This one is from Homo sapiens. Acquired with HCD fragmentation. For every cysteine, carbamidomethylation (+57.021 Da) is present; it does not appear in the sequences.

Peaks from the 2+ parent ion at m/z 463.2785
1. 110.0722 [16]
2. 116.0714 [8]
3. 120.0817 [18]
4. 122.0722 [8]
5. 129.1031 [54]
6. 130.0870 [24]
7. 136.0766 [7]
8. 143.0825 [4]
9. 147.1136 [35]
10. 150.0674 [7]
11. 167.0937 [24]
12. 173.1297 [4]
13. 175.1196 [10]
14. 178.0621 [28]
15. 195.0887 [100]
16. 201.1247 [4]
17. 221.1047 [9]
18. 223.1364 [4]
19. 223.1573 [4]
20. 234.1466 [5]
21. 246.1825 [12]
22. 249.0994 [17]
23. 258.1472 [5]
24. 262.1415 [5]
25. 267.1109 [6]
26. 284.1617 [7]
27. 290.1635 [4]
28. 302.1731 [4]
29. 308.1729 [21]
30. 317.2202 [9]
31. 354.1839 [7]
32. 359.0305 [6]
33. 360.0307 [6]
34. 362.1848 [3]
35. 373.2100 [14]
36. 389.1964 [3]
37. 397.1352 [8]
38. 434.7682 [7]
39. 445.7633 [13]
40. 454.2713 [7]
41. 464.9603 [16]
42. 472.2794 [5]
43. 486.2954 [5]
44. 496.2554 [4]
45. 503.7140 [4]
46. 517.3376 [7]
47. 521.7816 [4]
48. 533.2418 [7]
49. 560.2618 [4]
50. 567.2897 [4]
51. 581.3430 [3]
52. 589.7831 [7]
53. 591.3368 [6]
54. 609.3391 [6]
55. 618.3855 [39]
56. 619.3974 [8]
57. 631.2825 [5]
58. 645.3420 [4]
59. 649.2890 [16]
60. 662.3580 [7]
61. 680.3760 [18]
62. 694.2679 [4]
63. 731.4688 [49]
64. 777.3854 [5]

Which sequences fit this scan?
GHITSLAVK [99%]

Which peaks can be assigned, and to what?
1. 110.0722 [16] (H immonium)
2. 116.0714 [8] (?)
3. 120.0817 [18] (?)
4. 122.0722 [8] (?)
5. 129.1031 [54] (y1-18)
6. 130.0870 [24] (y1-17)
7. 136.0766 [7] (?)
8. 143.0825 [4] (?)
9. 147.1136 [35] (y1)
10. 150.0674 [7] (?)
11. 167.0937 [24] (a2)
12. 173.1297 [4] (int SL-28)
13. 175.1196 [10] (?)
14. 178.0621 [28] (?)
15. 195.0887 [100] (b2)
16. 201.1247 [4] (int SL)
17. 221.1047 [9] (?)
18. 223.1364 [4] (?)
19. 223.1573 [4] (?)
20. 234.1466 [5] (?)
21. 246.1825 [12] (y2)
22. 249.0994 [17] (?)
23. 258.1472 [5] (?)
24. 262.1415 [5] (?)
25. 267.1109 [6] (?)
26. 284.1617 [7] (int ITS-18)
27. 290.1635 [4] (b3-18)
28. 302.1731 [4] (int ITS)
29. 308.1729 [21] (b3)
30. 317.2202 [9] (y3)
31. 354.1839 [7] (?)
32. 359.0305 [6] (?)
33. 360.0307 [6] (?)
34. 362.1848 [3] (?)
35. 373.2100 [14] (int TSLA)
36. 389.1964 [3] (?)
37. 397.1352 [8] (?)
38. 434.7682 [7] (y8^2+)
39. 445.7633 [13] (?)
40. 454.2713 [7] (precursor-18^2+)
41. 464.9603 [16] (?)
42. 472.2794 [5] (?)
43. 486.2954 [5] (?)
44. 496.2554 [4] (b5)
45. 503.7140 [4] (?)
46. 517.3376 [7] (y5)
47. 521.7816 [4] (?)
48. 533.2418 [7] (?)
49. 560.2618 [4] (?)
50. 567.2897 [4] (?)
51. 581.3430 [3] (a6)
52. 589.7831 [7] (?)
53. 591.3368 [6] (?)
54. 609.3391 [6] (b6)
55. 618.3855 [39] (y6)
56. 619.3974 [8] (?)
57. 631.2825 [5] (?)
58. 645.3420 [4] (?)
59. 649.2890 [16] (?)
60. 662.3580 [7] (?)
61. 680.3760 [18] (b7)
62. 694.2679 [4] (?)
63. 731.4688 [49] (y7)
64. 777.3854 [5] (?)

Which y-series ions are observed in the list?
y1, y2, y3, y5, y6, y7 and y8.

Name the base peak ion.
m/z 195.0887 is b2: the first 2 residues (GH), charge 1+.

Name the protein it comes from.
N-alpha-acetyltransferase 10 (NAA10, P41227), residues 70 to 78; number of other genes with the same peptide: 1.